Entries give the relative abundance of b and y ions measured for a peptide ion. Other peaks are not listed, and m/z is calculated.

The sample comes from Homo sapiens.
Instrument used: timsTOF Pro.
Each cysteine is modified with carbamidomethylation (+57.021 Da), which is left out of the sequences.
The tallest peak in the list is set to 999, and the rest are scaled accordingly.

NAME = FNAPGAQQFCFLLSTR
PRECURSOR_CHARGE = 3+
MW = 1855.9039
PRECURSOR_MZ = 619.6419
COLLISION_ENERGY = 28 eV
(262.119 : 769) = b2+, (333.156 : 787) = b3+, (363.199 : 539) = y3+, (448.737 : 999) = y7++, (476.283 : 628) = y4+, (558.267 : 663) = b6+, (589.367 : 469) = y5+, (686.326 : 725) = b7+,
(736.435 : 919) = y6+, (762.885 : 787) = y13++, (798.404 : 875) = y14++, (814.384 : 168) = b8+, (896.466 : 477) = y7+, (961.453 : 513) = b9+, (1043.534 : 601) = y8+, (1268.552 : 327) = b11+
$$$$

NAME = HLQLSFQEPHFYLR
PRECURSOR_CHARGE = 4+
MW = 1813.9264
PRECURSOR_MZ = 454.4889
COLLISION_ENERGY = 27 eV
(251.150 : 999) = b2+, (288.203 : 559) = y2+, (290.166 : 645) = b5++, (368.200 : 496) = y5++, (379.209 : 502) = b3+, (416.727 : 714) = y6++, (451.266 : 416) = y3+, (492.293 : 316) = b4+,
(579.325 : 800) = b5+, (598.335 : 602) = y4+, (735.394 : 559) = y5+, (832.446 : 502) = y6+, (961.489 : 465) = y7+, (1089.548 : 74) = y8+
$$$$

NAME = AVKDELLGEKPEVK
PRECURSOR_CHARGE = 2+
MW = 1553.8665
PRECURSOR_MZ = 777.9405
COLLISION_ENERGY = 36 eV
(246.181 : 353) = y2+, (414.235 : 323) = b4+, (472.277 : 341) = y4+, (543.277 : 664) = b5+, (600.372 : 999) = y5+, (656.361 : 378) = b6+, (729.414 : 165) = y6+, (769.445 : 280) = b7+,
(786.436 : 615) = y7+, (899.520 : 311) = y8+, (955.509 : 299) = b9+, (1012.604 : 134) = y9+, (1083.604 : 116) = b10+, (1141.646 : 274) = y10+, (1256.673 : 311) = y11+, (1309.700 : 110) = b12+,
(1408.768 : 128) = b13+
$$$$

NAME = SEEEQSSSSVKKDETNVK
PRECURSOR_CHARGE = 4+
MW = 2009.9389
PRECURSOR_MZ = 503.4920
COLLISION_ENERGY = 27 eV
(217.082 : 469) = b2+, (346.124 : 375) = b3+, (417.222 : 386) = y7++, (461.272 : 502) = y4+, (475.167 : 430) = b4+, (481.269 : 524) = y8++, (574.320 : 353) = y10++, (617.836 : 441) = y11++,
(661.352 : 618) = y12++, (704.868 : 999) = y13++, (705.341 : 536) = y6+, (775.844 : 50) = b14++, (833.418 : 237) = y15++, (833.436 : 215) = y7+, (1060.600 : 83) = y9+
$$$$

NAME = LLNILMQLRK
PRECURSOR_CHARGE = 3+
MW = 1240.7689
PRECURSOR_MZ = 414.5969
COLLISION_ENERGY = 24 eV
(341.218 : 716) = b3+, (394.744 : 999) = y6++, (416.298 : 677) = y3+, (508.308 : 606) = y8++, (544.357 : 559) = y4+, (564.850 : 763) = y9++, (567.386 : 354) = b5+, (675.397 : 787) = y5+,
(788.481 : 621) = y6+, (901.565 : 810) = y7+, (1015.608 : 378) = y8+
$$$$

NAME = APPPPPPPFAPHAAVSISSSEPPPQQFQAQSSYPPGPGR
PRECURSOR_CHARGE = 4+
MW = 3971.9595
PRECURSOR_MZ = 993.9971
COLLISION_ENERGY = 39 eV
(580.320 : 733) = y6+, (637.838 : 999) = b13++, (743.383 : 670) = y7+, (917.448 : 819) = y9+, (969.977 : 510) = y18++, (1018.018 : 223) = b21++, (1116.543 : 872) = y11+
$$$$